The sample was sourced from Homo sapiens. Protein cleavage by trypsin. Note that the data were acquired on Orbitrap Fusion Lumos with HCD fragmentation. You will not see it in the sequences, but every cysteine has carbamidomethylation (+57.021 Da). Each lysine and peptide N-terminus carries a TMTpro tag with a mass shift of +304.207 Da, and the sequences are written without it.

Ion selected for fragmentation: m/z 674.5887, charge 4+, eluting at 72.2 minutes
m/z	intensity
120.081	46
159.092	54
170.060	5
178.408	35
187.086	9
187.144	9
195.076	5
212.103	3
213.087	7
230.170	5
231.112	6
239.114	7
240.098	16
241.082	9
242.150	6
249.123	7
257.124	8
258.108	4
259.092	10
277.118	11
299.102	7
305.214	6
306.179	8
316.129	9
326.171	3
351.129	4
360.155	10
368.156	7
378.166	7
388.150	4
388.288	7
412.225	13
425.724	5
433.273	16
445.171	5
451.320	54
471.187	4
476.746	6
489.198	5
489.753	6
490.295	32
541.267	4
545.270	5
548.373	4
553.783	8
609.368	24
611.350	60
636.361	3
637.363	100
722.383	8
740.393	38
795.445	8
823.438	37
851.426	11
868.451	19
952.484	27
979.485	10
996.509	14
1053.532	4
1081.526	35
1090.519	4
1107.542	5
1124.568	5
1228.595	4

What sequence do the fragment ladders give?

With a charge of 4+, the precursor at m/z 674.5887 amounts to 2694.326 Da as a neutral molecule.

y series, C-terminal residue first, counted from water plus a proton (19.018):
y1 451.320: +432.302 = K(+304.21)
y2 611.350: +160.030 = C(+57.02)
y3 740.393: +129.043 = E
y4 868.451: +128.058 = Q
y5 996.509: +128.058 = Q
y6 1124.568: +128.059 = Q
Taking the last y ion from MH+ leaves 1570.76 = unidentified residues

The b series goes from the N-terminus, and its starting value is a proton (1.007):
b1 433.273: +432.266 = Q with the terminal +304.21
b2 490.295: +57.022 = G
b3 637.363: +147.068 = F
b4 823.438: +186.075 = W
b5 952.484: +129.046 = E
b6 1081.526: +129.042 = E
b7 1228.595: +147.069 = F

Between the cleavages of b 1228.595 and y 1124.568, by the precursor mass: 343.18 = unidentified residues

What the steps support is QGFWEEF[343.18]QQQECK; they leave the rest open.

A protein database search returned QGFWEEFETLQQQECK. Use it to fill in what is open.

ETL weighs 343.174, for the gap of 343.18.
Total: 2694.324 Da calculated, 2694.326 Da from the precursor.

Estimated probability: 0.99
What each peak is:
  451.32 y1 +K
  611.35 y2 +C
  306.18 y2^2
  740.39 y3 +E
  868.45 y4 +Q
  996.51 y5 +Q
  1124.57 y6 +Q
  433.27 b1 +Q
  490.30 b2 +G
  637.36 b3 +F
  823.44 b4 +W
  952.48 b5 +E
  1081.53 b6 +E
  1228.60 b7 +F
  722.38 y3-H2O
  851.43 y4-NH3
  425.72 y4-H2O^2
  979.49 y5-NH3
  489.75 y5-H2O^2
  1107.54 y6-NH3
  553.78 y6-H2O^2
  609.37 a3
  795.45 a4
  1053.53 a6
  240.10 internal QE-H2O
  241.08 internal EE-H2O
  242.15 internal LQ
  249.12 internal EF-CO
  257.12 internal QQ
  258.11 internal QE
  259.09 internal EE
  277.12 internal EF
  316.13 internal WE
  360.16 internal FET-H2O
  378.17 internal FET
  445.17 internal WEE
  120.08 immonium F
  159.09 immonium W
  305.21 whole tag